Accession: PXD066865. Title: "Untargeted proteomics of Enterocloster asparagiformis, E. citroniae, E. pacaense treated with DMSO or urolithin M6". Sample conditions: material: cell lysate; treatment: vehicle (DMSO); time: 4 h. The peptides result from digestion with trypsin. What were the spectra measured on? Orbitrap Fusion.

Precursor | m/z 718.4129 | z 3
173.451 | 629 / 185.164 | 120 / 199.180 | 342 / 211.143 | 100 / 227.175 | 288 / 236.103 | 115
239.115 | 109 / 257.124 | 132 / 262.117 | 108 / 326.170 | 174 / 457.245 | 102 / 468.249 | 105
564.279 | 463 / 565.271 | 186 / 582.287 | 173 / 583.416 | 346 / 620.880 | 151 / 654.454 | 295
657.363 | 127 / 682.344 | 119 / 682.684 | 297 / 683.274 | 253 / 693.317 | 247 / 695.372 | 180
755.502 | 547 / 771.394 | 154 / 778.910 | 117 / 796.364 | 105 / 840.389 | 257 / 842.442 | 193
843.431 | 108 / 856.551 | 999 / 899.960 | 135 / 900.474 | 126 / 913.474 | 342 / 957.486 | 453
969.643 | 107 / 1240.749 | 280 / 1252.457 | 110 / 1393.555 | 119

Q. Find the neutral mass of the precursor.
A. Subtract 1.00728 from the m/z and multiply the result by 3: 2152.217 Da.

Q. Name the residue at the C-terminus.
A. Lysine, i.e. K.

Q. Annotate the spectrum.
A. 583.416: y(5), 654.454: y(6), 755.502: y(7), 856.551: y(8), 969.643: y(9), 1240.749: y(12), 620.880: y(12)^2, 257.124: b(3), 582.287: b(6), 695.372: b(7), 842.442: b(8), 913.474: b(9), 239.115: b(3)-H2O, 564.279: b(6)-H2O, 199.180: int(II-CO), 211.143: int(PL), 227.175: int(II), 326.170: int(PDI), 657.363: int(PDIIFA)

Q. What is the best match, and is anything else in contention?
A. AANPDIIFAPSSITTAPLIIK
How sure: near certain
Competing matches: none